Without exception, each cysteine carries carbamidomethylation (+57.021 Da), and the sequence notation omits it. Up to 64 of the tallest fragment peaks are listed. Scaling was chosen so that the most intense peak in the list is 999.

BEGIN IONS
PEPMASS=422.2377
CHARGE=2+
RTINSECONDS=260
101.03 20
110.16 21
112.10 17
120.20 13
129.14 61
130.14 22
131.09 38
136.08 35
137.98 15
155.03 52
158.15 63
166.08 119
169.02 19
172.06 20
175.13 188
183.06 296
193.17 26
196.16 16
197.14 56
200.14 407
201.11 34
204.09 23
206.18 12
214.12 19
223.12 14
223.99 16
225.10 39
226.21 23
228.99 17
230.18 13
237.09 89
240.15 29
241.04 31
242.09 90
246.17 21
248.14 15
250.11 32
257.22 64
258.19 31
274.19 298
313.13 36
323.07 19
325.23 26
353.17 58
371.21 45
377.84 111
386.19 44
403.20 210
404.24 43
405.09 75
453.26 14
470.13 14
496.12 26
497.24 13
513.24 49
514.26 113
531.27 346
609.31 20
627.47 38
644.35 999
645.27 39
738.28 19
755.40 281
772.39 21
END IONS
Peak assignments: 175.13 = y1 +R, 274.19 = y2 +V, 403.20 = y3 +E, 531.27 = y4 +Q, 644.35 = y5 +L, 772.39 = y6 +Q, 200.14 = b2 +AQ, 313.13 = b3 +L, 158.15 = y1-NH3, 386.19 = y3-NH3, 513.24 = y4-H2O, 514.26 = y4-NH3, 755.40 = y6-NH3, 377.84 = y6-H2O++, 183.06 = b2-NH3, 172.06 = a2, 404.24 = y3 isotope, 645.27 = y5 isotope
Matches:
1. AQLQEVR | confident, 99%
Mods: none; Theoretical neutral mass: 842.4610 Da; Intensity explained: 70%; Cleavages seen: 6 of 6

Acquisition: Proteins were digested with trypsin. The instrument in this experiment was Orbitrap Fusion Lumos. Fragment masses are of low resolution, good to about 0.5 m/z.